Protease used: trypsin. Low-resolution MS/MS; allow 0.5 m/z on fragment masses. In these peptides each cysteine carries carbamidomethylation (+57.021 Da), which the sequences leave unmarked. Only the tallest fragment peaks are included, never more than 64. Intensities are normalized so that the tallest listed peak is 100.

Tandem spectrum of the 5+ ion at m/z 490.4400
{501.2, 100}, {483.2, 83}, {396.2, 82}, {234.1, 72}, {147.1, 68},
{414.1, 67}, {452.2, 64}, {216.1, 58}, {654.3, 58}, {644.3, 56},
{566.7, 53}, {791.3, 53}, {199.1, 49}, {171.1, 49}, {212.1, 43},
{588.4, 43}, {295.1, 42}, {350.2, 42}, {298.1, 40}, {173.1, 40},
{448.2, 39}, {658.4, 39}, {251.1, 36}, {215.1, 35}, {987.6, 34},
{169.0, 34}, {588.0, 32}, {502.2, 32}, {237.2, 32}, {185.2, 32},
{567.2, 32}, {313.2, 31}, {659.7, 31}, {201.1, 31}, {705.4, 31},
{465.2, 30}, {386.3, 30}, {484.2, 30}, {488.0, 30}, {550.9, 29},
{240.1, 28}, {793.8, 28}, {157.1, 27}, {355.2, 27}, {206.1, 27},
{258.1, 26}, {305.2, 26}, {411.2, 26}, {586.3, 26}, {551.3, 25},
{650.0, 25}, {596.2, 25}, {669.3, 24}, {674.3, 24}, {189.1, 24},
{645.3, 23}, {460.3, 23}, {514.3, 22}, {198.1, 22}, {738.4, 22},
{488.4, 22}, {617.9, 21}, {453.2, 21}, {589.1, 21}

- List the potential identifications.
  TPNTSPAELKDM(ox)VEKHSDFASK
Probability: 99%
Other candidates: none close

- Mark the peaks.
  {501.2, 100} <b5+>, {483.2, 83} <b5-H2O+>, {396.2, 82} <b4-H2O+ or y7++>, {234.1, 72} <y2+>, {147.1, 68} <y1+>,
{414.1, 67} <b4+>, {452.2, 64} <y4+>, {216.1, 58} <n/a>, {654.3, 58} <y6+>, {644.3, 56} <n/a>,
{566.7, 53} <n/a>, {791.3, 53} <y7+>, {199.1, 49} <b2+>, {171.1, 49} <a2+>, {212.1, 43} <n/a>,
{588.4, 43} <n/a>, {295.1, 42} <b3-H2O+>, {350.2, 42} <n/a>, {298.1, 40} <n/a>, {173.1, 40} <n/a>,
{448.2, 39} <n/a>, {658.4, 39} <n/a>, {251.1, 36} <n/a>, {215.1, 35} <n/a>, {987.6, 34} <n/a>,
{169.0, 34} <n/a>, {588.0, 32} <n/a>, {502.2, 32} <b5+ isotope>, {237.2, 32} <n/a>, {185.2, 32} <n/a>,
{567.2, 32} <y5+>, {313.2, 31} <b3+>, {659.7, 31} <n/a>, {201.1, 31} <n/a>, {705.4, 31} <y12++>,
{465.2, 30} <n/a>, {386.3, 30} <n/a>, {484.2, 30} <n/a>, {488.0, 30} <n/a>, {550.9, 29} <y14+++>,
{240.1, 28} <n/a>, {793.8, 28} <n/a>, {157.1, 27} <b3++>, {355.2, 27} <n/a>, {206.1, 27} <n/a>,
{258.1, 26} <n/a>, {305.2, 26} <y3+>, {411.2, 26} <n/a>, {586.3, 26} <n/a>, {551.3, 25} <n/a>,
{650.0, 25} <y17+++>, {596.2, 25} <n/a>, {669.3, 24} <b7+>, {674.3, 24} <n/a>, {189.1, 24} <n/a>,
{645.3, 23} <n/a>, {460.3, 23} <y8++>, {514.3, 22} <n/a>, {198.1, 22} <n/a>, {738.4, 22} <n/a>,
{488.4, 22} <n/a>, {617.9, 21} <y16+++>, {453.2, 21} <y4+ isotope>, {589.1, 21} <n/a>